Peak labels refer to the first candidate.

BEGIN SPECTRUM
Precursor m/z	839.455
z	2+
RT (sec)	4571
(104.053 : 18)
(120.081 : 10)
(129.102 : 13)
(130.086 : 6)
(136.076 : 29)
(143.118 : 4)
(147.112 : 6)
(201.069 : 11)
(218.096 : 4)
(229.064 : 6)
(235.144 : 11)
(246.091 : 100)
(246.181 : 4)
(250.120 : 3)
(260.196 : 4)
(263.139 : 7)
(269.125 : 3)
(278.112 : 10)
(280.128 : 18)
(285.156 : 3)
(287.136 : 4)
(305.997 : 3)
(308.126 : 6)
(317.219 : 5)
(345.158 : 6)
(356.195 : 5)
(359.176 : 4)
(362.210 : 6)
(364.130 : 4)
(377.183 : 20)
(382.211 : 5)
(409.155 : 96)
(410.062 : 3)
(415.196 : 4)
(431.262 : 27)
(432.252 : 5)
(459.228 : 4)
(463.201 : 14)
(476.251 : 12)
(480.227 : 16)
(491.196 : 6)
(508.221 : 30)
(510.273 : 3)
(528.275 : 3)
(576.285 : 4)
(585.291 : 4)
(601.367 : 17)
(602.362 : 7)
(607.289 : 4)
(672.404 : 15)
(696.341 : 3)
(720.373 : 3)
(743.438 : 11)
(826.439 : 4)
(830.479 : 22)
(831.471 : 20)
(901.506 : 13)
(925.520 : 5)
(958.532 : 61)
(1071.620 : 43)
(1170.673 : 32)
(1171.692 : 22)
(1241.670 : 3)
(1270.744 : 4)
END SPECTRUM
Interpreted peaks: 147.112: y1 +K, 246.181: y2 +V, 317.219: y3 +A, 431.262: y4 +N, 601.367: y6 +GI, 672.404: y7 +A, 743.438: y8 +A, 830.479: y9 +S, 901.506: y10 +A, 958.532: y11 +G, 1071.620: y12 +L, 1170.673: y13 +V, 246.091: b2 +MN, 409.155: b3 +Y, 508.221: b4 +V, 607.289: b5 +V, 720.373: b6 +L, 129.102: y1-H2O, 130.086: y1-NH3, 229.064: b2-NH3, 491.196: b4-NH3, 218.096: a2, 480.227: a4, 235.144: int YV-CO, 250.120: int NY-CO, 263.139: int YV, 278.112: int NY, 285.156: int GIN, 287.136: int GASA, 356.195: int AGIN, 362.210: int YVV, 377.183: int NYV, 476.251: int NYVV, 104.053: imm(M), 136.076: imm(Y)
Leading candidate: MNYVVLGASAAGINAVK
Est. probability: 0.99
Modified residues: none | Molecular formula: C74H124N20O22S | Calculated mass: 1676.8920 Da | Protein: Oxidoreductase, NAD/FAD binding subunit (CD630_01760, Q18CR6) | Residues: 1-17 | Order not fixed by the main ion series: M1-N2, G12-I13

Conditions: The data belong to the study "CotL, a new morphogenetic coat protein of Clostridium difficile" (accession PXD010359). Sample: Clostridioides difficile 630. The digest was prepared with trypsin. The measurements used Q Exactive HF as the mass spectrometer and HCD for fragmentation.